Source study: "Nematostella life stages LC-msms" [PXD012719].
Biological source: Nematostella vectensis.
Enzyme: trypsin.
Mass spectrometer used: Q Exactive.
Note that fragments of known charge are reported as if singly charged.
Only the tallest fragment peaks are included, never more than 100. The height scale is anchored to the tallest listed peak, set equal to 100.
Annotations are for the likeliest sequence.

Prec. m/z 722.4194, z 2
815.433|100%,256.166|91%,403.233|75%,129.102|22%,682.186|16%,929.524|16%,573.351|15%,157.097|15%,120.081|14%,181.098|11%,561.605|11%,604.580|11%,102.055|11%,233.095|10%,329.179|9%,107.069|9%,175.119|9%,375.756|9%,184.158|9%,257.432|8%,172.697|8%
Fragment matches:
y1 +R: 175.119
y8: 815.433
b1 +[Carbamyl]-L: 157.097
b2 +V: 256.166
b3 +F: 403.233
b9: 929.524
a1: 129.102
imm F: 120.081
Interpretation: [Carbamyl]-LVFLLGADGQVLR (confidence 0.85); or another sequence or form (confidence 0.15)
Monoisotopic mass: 1442.8245 Da; Precursor error: -0.2 ppm; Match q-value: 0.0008; From protein: NADH-ubiquinone oxidoreductase 75 kDa subunit, mitochondrial (NEMVEDRAFT_v1g226219, A7RI03); Location: 551-563; Protein's organism: Nematostella vectensis; Measured neutral mass: 1442.824 Da